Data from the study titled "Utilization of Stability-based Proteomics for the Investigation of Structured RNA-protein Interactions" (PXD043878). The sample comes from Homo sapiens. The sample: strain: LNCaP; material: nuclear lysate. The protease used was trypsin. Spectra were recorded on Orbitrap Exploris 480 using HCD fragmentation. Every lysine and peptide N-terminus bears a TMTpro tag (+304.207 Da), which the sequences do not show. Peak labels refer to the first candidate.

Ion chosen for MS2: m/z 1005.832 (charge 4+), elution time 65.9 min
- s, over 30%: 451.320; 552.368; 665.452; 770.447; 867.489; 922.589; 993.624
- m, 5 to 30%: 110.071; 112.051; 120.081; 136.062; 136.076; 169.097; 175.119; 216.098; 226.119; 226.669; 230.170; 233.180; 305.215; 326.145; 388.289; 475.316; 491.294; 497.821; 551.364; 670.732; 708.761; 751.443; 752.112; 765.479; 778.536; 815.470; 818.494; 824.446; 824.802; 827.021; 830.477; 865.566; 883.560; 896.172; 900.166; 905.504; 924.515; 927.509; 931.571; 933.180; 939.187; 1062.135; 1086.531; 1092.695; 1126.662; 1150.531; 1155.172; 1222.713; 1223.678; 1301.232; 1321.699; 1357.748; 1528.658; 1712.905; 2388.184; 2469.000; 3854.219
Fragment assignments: 552.368: y2 | 665.452: y3 | 451.320: y1 | 770.447: b12^3+ | 867.489: b14^3+ | 993.624: y7 | 922.589: y6 | 905.504: b15^3+ | 824.802: b13^3+ | 136.076: immonium Y | 305.215: whole tag | 751.443: b11^3+ | 670.732: b9^3+ | 1092.695: y8 | 1155.172: b12^2+ | 1126.662: b11^2+ | 497.821: b3^2+ | 491.294: b1 | 865.566: y5 | 216.098: int(NT) | 1062.135: b10^2+ | 939.187: b16^3+ | 778.536: y4 | 1357.748: b15^2+ | 827.021: b6^2+ | 883.560: b7^2+
Peptide call: WAKPKELEDLEGYQNTIVAGSLITK [0.99]
Modified residues: only the fixed ones
Chemical formula: C159[13C]28H303N35[15N]8O52
Monoisotopic mass: 4019.3089 Da
Share of listed intensity explained: 59%
Cleavages seen: 20 of 24
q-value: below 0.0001
Neutral mass: 4019.299 Da